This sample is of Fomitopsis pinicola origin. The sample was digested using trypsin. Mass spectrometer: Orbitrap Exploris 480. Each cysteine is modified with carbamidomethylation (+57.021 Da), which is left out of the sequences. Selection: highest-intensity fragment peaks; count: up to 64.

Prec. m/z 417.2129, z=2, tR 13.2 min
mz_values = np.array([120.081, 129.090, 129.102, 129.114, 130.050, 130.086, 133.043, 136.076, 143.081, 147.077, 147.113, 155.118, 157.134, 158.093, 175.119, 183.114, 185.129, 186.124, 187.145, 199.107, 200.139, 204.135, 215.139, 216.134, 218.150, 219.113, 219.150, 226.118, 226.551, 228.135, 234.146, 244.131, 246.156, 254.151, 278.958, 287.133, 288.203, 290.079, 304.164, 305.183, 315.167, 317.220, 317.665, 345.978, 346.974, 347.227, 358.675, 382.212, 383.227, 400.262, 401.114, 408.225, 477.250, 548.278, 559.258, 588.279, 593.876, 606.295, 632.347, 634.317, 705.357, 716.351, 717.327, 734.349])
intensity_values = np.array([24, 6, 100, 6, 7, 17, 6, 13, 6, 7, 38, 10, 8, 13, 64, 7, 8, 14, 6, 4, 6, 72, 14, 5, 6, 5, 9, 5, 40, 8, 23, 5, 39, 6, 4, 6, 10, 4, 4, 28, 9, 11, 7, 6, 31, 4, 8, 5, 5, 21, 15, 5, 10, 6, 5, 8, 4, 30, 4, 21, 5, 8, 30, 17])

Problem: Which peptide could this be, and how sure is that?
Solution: VQECLGK (prob. 0.99)

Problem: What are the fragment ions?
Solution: 129.10 [y1-H2O]; 130.09 [y1-NH3]; 133.04 [immonium C(cam)]; 147.11 [y1]; 186.12 [y2-H2O]; 200.14 [a2]; 204.14 [y2]; 228.14 [b2]; 317.22 [y3]; 358.68 [y6-H2O^2+]; 477.25 [y4]; 588.28 [y5-H2O]; 606.30 [y5]; 716.35 [y6-H2O]; 717.33 [y6-NH3]; 734.35 [y6]

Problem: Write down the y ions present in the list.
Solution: y1, y2, y3, y4, y5 and y6.

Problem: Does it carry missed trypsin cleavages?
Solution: No missed cleavages.

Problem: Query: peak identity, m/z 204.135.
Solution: The identity of the m/z 204.135 peak is y2: the last 2 residues (GK), charge 1+.